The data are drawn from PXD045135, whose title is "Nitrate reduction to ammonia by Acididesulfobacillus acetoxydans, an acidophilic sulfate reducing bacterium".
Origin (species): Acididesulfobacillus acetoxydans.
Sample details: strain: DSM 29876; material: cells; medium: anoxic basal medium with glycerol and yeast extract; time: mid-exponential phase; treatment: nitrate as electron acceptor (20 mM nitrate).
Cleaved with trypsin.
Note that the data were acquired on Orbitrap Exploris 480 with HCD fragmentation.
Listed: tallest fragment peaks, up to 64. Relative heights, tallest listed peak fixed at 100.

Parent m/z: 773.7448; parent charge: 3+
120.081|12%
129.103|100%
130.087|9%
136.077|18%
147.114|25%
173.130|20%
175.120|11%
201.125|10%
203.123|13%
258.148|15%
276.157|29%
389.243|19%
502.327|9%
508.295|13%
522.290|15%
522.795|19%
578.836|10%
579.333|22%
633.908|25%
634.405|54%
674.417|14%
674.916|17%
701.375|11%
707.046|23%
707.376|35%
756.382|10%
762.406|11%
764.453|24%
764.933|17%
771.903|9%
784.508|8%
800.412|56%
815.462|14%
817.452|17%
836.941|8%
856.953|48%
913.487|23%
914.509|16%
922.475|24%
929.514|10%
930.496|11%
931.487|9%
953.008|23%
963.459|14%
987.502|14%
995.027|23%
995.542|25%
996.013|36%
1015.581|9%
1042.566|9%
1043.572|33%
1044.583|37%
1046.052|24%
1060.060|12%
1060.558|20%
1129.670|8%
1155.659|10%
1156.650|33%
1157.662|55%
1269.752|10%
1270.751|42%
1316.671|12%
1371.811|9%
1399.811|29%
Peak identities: y1 +K at 147.11 | y6 at 815.46 | y8 +TV at 1015.58 | y8^2+ at 508.30 | y11 +GDE at 1316.67 | y15^2+ at 836.94 | y17^2+ +GN at 922.48 | y18^2+ +F at 996.01 | y19^2+ +K at 1060.06 | y19^3+ at 707.05 | b2 +SI at 201.13 | y1-H2O at 129.10 | y1-NH3 at 130.09 | y17-H2O^2+ at 913.49 | y18-NH3^2+ at 987.50 | b11-H2O at 1042.57 | b11-NH3 at 1043.57 | b11-NH3^2+ at 522.29 | a2 at 173.13 | immonium F at 120.08 | b11-NH3^2+ iso1 at 522.80 | y19^3+ iso1 at 707.38 | b11-NH3 iso1 at 1044.58 | y19^2+ iso1 at 1060.56
Leading candidate: SIKFGNGSVLGDETVLFRHDK
Conf.: 99%
Calculated mass: 2318.2019 Da
Intensity explained: 39%
Protein match: CO dehydrogenase/acetyl-CoA synthase delta subunit, TIM barrel (DEACI_1303, A0A8S0VXF1)
Position in protein: 63-83
Taxon: Acididesulfobacillus acetoxydans
Residues the ladder does not order: S1-I2, G5-N6, G7-L10, G11-E13, T14-V15, L16-D20